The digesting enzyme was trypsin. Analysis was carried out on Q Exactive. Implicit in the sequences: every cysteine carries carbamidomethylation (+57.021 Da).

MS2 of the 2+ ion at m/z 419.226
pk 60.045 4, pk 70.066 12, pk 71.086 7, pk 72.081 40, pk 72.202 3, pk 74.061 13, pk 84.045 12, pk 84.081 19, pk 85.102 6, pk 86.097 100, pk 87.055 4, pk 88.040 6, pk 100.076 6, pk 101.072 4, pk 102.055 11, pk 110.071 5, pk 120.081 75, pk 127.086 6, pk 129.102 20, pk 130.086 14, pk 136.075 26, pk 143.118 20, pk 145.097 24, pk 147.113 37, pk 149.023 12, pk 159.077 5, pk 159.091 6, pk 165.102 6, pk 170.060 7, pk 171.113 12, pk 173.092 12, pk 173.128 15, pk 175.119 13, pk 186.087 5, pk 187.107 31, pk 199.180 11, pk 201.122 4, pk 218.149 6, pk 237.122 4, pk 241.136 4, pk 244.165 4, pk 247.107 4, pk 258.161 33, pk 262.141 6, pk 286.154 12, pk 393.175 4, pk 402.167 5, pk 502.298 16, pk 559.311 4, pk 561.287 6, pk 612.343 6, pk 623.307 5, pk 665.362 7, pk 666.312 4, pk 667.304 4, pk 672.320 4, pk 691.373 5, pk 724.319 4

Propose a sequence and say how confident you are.
ATYGNIAK, 95%

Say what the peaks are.
86.10 -> imm L/I; 147.11 -> y1; 136.08 -> imm Y; 145.10 -> a2; 129.10 -> y1-H2O; 84.08 -> imm K-NH3; 502.30 -> y5; 130.09 -> y1-NH3; 74.06 -> imm T; 173.09 -> b2; 665.36 -> y6; 218.15 -> y2; 87.06 -> imm N; 201.12 -> y2-NH3; 393.18 -> b4

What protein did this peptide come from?
Cytochrome b561 bacterial/Ni-hydrogenase domain-containing protein (THAPSDRAFT_9405, B8CB86, Thalassiosira pseudonana), residues 135 to 142.

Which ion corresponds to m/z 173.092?
m/z 173.092 represents b2, namely the first 2 residues (AT), charge 1+.

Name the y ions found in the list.
y1, y2, y5 and y6.

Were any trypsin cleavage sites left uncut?
Count: 0.